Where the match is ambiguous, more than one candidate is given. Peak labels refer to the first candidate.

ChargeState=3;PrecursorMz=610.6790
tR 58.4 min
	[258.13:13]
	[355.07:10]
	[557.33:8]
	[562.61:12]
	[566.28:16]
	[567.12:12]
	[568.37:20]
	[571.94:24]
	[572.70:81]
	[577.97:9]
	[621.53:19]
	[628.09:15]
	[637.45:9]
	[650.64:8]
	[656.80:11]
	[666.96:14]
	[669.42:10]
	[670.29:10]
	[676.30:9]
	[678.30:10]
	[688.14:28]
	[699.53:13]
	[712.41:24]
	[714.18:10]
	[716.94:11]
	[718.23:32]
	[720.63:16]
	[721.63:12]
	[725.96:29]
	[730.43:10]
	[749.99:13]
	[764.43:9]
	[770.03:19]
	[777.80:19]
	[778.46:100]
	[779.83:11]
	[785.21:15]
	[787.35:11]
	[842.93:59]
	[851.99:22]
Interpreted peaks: 577.97: y10++, 656.80: y12++, 730.43: y13++, 779.83: y14++, 572.70: y15+++, 676.30: b6, 557.33: b10++, 678.30: b12++, 777.80: b14++, 842.93: b15++, 258.13: y2-H2O, 621.53: y11++ or b11++
Suggested sequence: DRVFASPLARKLAEEK - confident
Mass error: -0.4 ppm; Backbone bonds with an ion: 9 of 15; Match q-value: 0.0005; Species: Schizosaccharomyces pombe; Observed mass: 1829.015 Da

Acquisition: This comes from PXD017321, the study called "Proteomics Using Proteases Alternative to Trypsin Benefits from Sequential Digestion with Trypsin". Sample origin: Schizosaccharomyces pombe OY26. Conditions of this sample: strain: oy26; material: whole cell lysate; extract: in-gel digest with AspN. Cleaved with Asp-N. Mass spectrometer LTQ Orbitrap Elite, fragmentation CID. Expect fragment mass errors of up to 0.5 m/z.